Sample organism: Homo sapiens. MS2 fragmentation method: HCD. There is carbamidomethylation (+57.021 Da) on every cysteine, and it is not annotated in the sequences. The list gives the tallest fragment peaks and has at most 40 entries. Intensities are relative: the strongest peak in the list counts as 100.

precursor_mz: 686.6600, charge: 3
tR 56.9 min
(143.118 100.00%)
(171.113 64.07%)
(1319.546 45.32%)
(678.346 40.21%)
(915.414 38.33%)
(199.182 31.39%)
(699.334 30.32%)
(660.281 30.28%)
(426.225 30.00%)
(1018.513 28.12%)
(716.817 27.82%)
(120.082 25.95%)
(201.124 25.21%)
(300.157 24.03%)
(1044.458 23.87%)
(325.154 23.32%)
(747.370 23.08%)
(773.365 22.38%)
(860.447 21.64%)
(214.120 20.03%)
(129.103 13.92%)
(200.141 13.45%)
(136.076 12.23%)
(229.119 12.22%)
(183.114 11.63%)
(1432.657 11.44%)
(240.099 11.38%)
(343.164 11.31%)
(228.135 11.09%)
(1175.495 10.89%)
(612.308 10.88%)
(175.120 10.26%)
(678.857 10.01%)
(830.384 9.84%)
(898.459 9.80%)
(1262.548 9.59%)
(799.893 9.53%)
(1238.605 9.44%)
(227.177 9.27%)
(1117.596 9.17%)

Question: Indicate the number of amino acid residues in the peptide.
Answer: The peptide has 19 residues.

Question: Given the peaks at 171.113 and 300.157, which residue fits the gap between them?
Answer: The gap is 129.044, which matches glutamate (E), residue mass 129.043.

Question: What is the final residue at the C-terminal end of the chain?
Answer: Glycine, written G.

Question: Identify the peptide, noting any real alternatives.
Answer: {"GIEVNLLGSMESESWGHRG": "90%"}

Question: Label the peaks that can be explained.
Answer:
  426.225 y4
  612.308 y5
  699.334 y6
  915.414 y8
  1044.458 y9
  1175.495 y10
  1262.548 y11
  1319.546 y12
  660.281 y12++
  1432.657 y13
  716.817 y13++
  773.365 y14++
  830.384 y15++
  171.113 b2
  300.157 b3
  143.118 a2
  199.182 internal LL-CO
  200.141 internal NL-CO
  201.124 internal EV-CO
  214.120 internal VN
  227.177 internal LL
  228.135 internal NL
  229.119 internal EV
  325.154 internal EVN-H2O
  343.164 internal EVN